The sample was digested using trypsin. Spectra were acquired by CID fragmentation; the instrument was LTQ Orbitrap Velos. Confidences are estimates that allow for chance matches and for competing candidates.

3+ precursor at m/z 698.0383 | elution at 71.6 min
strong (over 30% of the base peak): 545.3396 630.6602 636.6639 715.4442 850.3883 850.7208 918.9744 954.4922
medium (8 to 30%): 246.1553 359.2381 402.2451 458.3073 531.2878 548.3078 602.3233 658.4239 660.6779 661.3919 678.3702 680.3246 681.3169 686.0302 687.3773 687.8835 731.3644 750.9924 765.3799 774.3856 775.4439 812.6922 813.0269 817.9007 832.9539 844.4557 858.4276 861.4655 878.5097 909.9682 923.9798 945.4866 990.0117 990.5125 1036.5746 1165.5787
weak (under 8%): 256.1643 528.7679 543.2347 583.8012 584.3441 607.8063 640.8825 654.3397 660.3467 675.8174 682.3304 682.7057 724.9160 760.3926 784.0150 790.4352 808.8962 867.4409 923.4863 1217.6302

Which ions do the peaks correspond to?
y2	246.1553
y3	359.2381
y4	458.3073
y5	545.3396
y6	658.4239
y7	715.4442
y8	878.5097
y10	1036.5746
y14²⁺	724.9160
y15²⁺	775.4439
y16²⁺	832.9539
y17²⁺	861.4655
y18²⁺	918.9744
y19²⁺	954.4922
y19³⁺	636.6639
y20²⁺	990.0117
y20³⁺	660.3467
b3	256.1643
b6	543.2347
b11²⁺	528.7679
b13²⁺	607.8063
b16²⁺	774.3856
b17²⁺	817.9007
b18²⁺	867.4409
b19²⁺	923.9798
y18-H2O²⁺	909.9682
y19-H2O²⁺	945.4866
b14-H2O²⁺	680.3246
b16-H2O²⁺	765.3799
b17-H2O²⁺	808.8962
b18-H2O²⁺	858.4276
y20³⁺ isotope	660.6779
y20²⁺ isotope	990.5125

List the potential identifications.
IAAN(deam)GDTANKVGTYGLSVLAR
Conf.: 0.99